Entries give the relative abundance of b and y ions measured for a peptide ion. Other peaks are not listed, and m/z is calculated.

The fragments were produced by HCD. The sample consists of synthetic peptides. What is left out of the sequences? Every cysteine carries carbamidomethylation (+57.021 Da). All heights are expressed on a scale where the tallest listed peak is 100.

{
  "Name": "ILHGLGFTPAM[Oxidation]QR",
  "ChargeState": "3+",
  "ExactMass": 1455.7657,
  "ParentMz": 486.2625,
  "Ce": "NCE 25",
  "mz_array": [175.119, 227.175, 296.184, 303.178, 309.655, 360.179, 364.234, 369.719, 420.242, 421.256, 450.213, 521.250, 534.340, 591.361, 618.303, 719.350, 738.430, 839.477, 1093.546],
  "intensity_array": [3, 9, 1, 2, 100, 12, 5, 2, 7, 3, 8, 17, 4, 8, 96, 4, 31, 14, 1],
  "ion": ["y1", "b2", "b6^2+", "y2", "y5^2+", "y6^2+", "b3", "b7^2+", "b8^2+", "b4", "y3", "y4", "b5", "b6", "y5", "y6", "b7", "b8", "y10"]
}

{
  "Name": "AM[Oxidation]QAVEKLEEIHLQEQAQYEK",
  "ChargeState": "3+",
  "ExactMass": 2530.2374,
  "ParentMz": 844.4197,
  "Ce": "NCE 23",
  "mz_array": [147.113, 219.080, 276.155, 347.138, 418.175, 439.219, 517.244, 567.277, 573.279, 629.821, 637.312, 638.314, 646.286, 693.854, 698.350, 754.893, 758.376, 766.373, 774.381, 818.922, 879.439, 883.443, 895.416, 943.486, 947.472, 982.991, 1008.008, 1016.508, 1023.474, 1047.020, 1057.542, 1093.060, 1128.552, 1136.558, 1145.551, 1157.090, 1193.073, 1258.635, 1273.617],
  "intensity_array": [27, 33, 21, 29, 32, 30, 23, 10, 7, 9, 58, 21, 13, 100, 82, 51, 15, 63, 10, 24, 24, 31, 22, 32, 24, 18, 70, 17, 64, 38, 60, 45, 20, 58, 39, 55, 24, 20, 14],
  "ion": ["y1", "b2", "y2", "b3", "b4", "y3", "b5", "y4", "b10^2+", "b11^2+", "y10^2+", "y5", "b6", "y11^2+", "b12^2+", "b13^2+", "y12^2+", "y6", "b7", "b14^2+", "y14^2+", "b15^2+", "y7", "y15^2+", "b16^2+", "b17^2+", "y16^2+", "b9", "y8", "b18^2+", "y17^2+", "y18^2+", "b19^2+", "y9", "b10", "y19^2+", "b20^2+", "b11", "y10"]
}

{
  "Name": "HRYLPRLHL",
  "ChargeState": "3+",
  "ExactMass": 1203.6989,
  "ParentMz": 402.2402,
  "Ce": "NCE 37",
  "mz_array": [132.102, 147.587, 229.119, 269.161, 285.661, 294.167, 334.187, 412.238, 457.231, 468.780, 537.309, 570.315, 635.399, 667.367, 748.483, 936.553],
  "intensity_array": [59, 16, 17, 23, 16, 50, 7, 100, 19, 10, 11, 43, 32, 7, 3, 12],
  "ion": ["y1", "b2^2+", "b3^2+", "y2", "b4^2+", "b2", "b5^2+", "b6^2+", "b3", "b7^2+", "b8^2+", "b4", "y5", "b5", "y6", "b7"]
}

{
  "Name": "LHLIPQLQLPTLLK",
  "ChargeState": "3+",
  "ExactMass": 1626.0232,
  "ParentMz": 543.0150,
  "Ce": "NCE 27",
  "mz_array": [147.113, 251.150, 260.197, 286.194, 287.689, 342.736, 351.719, 364.234, 406.766, 408.261, 463.308, 472.290, 477.318, 571.381, 574.371, 575.863, 684.465, 702.430, 812.524, 815.514, 925.608, 943.572],
  "intensity_array": [10, 7, 7, 9, 7, 7, 27, 25, 5, 23, 4, 11, 72, 100, 7, 9, 51, 73, 52, 15, 21, 16],
  "ion": ["y1", "b2", "y2", "y5^2+", "b5^2+", "y6^2+", "b6^2+", "b3", "y7^2+", "b7^2+", "y8^2+", "b8^2+", "b4", "y5", "b5", "y10^2+", "y6", "b6", "y7", "b7", "y8", "b8"]
}

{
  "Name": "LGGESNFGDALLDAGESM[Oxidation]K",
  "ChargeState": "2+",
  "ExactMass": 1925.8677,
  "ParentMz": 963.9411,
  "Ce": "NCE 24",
  "mz_array": [147.113, 171.113, 228.134, 294.148, 357.177, 381.180, 444.209, 510.223, 558.252, 567.244, 638.281, 685.319, 705.320, 753.308, 762.342, 785.856, 850.378, 866.392, 877.369, 878.888, 907.399, 948.406, 979.477, 1050.514, 1061.490, 1165.541, 1174.574, 1222.562, 1289.601, 1360.638, 1369.630, 1483.673, 1546.702, 1570.705],
  "intensity_array": [8, 4, 8, 14, 30, 42, 12, 11, 22, 58, 67, 2, 34, 100, 6, 3, 3, 79, 24, 10, 9, 16, 45, 38, 21, 19, 17, 98, 14, 5, 34, 15, 3, 13],
  "ion": ["y1", "b2", "b3", "y2", "b4", "y3", "b5", "y4", "b6", "y5", "y6", "y13^2+", "b7", "y7", "b8", "y15^2+", "y16^2+", "y8", "b9", "y17^2+", "y18^2+", "b10", "y9", "y10", "b11", "y11", "b12", "y12", "b13", "b14", "y13", "y14", "b16", "y15"]
}

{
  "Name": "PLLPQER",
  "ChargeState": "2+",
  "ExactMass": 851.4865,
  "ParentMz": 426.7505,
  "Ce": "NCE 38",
  "mz_array": [175.119, 211.144, 265.140, 304.162, 324.228, 432.220, 529.273, 642.357, 755.441],
  "intensity_array": [61, 64, 8, 3, 2, 5, 100, 48, 29],
  "ion": ["y1", "b2", "y4^2+", "y2", "b3", "y3", "y4", "y5", "y6"]
}